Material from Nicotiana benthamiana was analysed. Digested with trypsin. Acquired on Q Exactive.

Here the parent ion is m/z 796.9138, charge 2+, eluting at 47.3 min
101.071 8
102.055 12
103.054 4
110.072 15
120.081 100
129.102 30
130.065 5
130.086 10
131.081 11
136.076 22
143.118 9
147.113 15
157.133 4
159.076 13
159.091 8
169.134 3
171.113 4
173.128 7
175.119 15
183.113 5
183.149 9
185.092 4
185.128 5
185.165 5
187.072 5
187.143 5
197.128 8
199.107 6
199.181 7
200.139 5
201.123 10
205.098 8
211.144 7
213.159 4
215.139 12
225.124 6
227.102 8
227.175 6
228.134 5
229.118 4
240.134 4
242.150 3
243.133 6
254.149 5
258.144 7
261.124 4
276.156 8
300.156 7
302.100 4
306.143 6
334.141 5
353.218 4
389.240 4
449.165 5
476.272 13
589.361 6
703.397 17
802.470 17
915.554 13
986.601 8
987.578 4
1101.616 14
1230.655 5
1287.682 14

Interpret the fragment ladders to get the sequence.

The precursor m/z of 796.9138 at charge 2+ translates to a neutral mass of 1591.813 Da.

y fragments, read from the C-terminus, starting with one water and one proton (19.018):
y1 147.113: +128.095 = K
y2 276.156: +129.043 = E
y3 389.240: +113.084 = L/I
y4 476.272: +87.032 = S
y5 589.361: +113.089 = L/I
y6 703.397: +114.036 = N
y7 802.470: +99.073 = V
y8 915.554: +113.084 = L/I
y9 986.601: +71.047 = A
y10 1101.616: +115.015 = D
y11 1230.655: +129.039 = E
y12 1287.682: +57.027 = G
Beyond the last y ion, up to the whole peptide (MH+): 305.14 = residues left unassigned

Beginning at a proton (1.007), read the b ions from the N-terminus:
b2 159.076: +158.069 = tentatively A + S, or G + T, order unknown
b3 306.143: +147.067 = F

Partial sequence: <158.069>FGEDALVNLSLEK. L = Leu or Ile.

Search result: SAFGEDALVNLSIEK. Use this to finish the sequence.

- SA: calculated 158.069, observed 158.069
The whole peptide comes to 1591.809 Da, against 1591.813 measured.

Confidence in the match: confident, 99%
Assigned peaks: 147.113 is y_1+, 276.156 is y_2+, 389.240 is y_3+, 476.272 is y_4+, 589.361 is y_5+, 703.397 is y_6+, 802.470 is y_7+, 915.554 is y_8+, 986.601 is y_9+, 1101.616 is y_10+, 1230.655 is y_11+, 1287.682 is y_12+, 159.076 is b_2+, 306.143 is b_3+, 129.102 is y_1-H2O+, 130.086 is y_1-NH3+, 258.144 is y_2-H2O+, 131.081 is a_2+, 157.133 is int AL-CO, 173.128 is int LS-CO, 183.113 is int LS-H2O, 185.128 is int AL, 185.165 is int LV-CO, 187.072 is int GE, 200.139 is int NL-CO, 201.123 is int LS, 205.098 is int FG, 213.159 is int LV, 215.139 is int IE-CO, 225.124 is int IE-H2O, 228.134 is int NL, 243.133 is int IE, 300.156 is int DAL, 302.100 is int GED, 334.141 is int FGE, 449.165 is int FGED, 102.055 is imm E, 120.081 is imm F